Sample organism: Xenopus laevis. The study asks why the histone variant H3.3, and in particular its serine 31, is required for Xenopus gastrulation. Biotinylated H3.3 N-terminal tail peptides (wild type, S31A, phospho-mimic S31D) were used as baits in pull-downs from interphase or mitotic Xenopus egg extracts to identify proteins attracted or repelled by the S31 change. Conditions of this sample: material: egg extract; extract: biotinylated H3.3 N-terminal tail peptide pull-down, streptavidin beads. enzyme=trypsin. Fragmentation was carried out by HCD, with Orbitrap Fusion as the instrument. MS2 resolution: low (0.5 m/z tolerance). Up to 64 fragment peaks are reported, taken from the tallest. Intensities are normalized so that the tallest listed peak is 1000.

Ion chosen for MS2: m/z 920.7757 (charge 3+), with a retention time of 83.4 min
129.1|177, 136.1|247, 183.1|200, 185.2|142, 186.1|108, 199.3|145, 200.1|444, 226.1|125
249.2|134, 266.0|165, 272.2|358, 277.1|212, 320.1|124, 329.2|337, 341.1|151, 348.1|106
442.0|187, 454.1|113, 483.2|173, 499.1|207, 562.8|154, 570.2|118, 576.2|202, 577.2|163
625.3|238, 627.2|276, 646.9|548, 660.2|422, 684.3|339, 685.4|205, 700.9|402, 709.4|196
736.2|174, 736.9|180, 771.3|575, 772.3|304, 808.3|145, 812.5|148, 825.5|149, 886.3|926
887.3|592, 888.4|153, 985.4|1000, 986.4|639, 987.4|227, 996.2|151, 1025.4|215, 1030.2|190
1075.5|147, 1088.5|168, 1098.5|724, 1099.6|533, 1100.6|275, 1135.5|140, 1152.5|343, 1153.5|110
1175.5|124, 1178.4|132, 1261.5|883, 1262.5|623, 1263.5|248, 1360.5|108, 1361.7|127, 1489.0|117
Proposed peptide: AQEIAM[Oxidation]QNHLPC[Trioxidation]VYLVDSGGANLPR
Certainty: 0.85
Monoisotopic mass: 2759.3007 Da
Precursor mass error: +1.7 ppm
Matched intensity: 63%
Stretches of unproven order: A1-Q2, A5-M6, Q7-L10, N22-L23, P24-R25
Fragment matches: 136.1 = immonium Y | 200.1 = b2+ | 272.2 = y2+ | 329.2 = b3+ | 442.0 = b4+ | 499.1 = y4+ | 570.2 = y5+ | 625.3 = b11++ | 627.2 = y6+ | 660.2 = b6+ | 684.3 = y7+ | 700.9 = b12++ | 771.3 = y8+ | 772.3 = y8+ iso1 | 886.3 = y9+ | 887.3 = y9+ iso1 | 985.4 = y10+ | 986.4 = y10+ iso1 | 1098.5 = y11+ | 1099.6 = y11+ iso1 | 1135.5 = b10-NH3+ | 1152.5 = b10+ | 1153.5 = b10+ iso1 | 1261.5 = y12+ | 1262.5 = y12+ iso1 | 1360.5 = y13+